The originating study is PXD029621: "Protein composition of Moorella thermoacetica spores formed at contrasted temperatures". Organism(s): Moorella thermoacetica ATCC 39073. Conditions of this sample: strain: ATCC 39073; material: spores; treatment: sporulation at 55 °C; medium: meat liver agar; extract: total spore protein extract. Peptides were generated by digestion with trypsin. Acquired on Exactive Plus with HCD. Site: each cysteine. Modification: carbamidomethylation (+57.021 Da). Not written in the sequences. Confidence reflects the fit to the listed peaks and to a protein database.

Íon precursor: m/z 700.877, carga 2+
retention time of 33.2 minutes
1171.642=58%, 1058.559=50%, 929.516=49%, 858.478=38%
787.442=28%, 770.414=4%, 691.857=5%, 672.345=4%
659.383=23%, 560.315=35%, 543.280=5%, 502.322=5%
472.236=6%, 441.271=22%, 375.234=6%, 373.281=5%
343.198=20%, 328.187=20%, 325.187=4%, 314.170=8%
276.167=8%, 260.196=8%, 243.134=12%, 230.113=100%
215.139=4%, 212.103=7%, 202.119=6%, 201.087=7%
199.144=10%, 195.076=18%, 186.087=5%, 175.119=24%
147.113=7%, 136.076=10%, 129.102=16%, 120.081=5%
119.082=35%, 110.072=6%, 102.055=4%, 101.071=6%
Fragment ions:
  175.119 y1
  276.167 y2
  375.234 y3
  560.315 y5
  659.383 y6
  787.442 y7
  858.478 y8
  929.516 y9
  1058.559 y10
  1171.642 y11
  230.113 b2
  343.198 b3
  472.236 b4
  543.280 b5
  770.414 y7-NH3
  212.103 b2-H2O
  325.187 b3-H2O
  202.119 a2
  186.087 int. GQ
  201.087 int. EA
  215.139 int. LE-CO
  243.134 int. LE
  314.170 int. LEA
  101.071 imm(Q)
  102.055 imm(E)
Peptide call: TQLEAAQVGQVTR 99%
Molecular formula: C58H101N19O21; Bond coverage: 10 of 12; Observed mass: 1399.739 Da; Order not shown by the fragments: T1-Q2, G9-Q10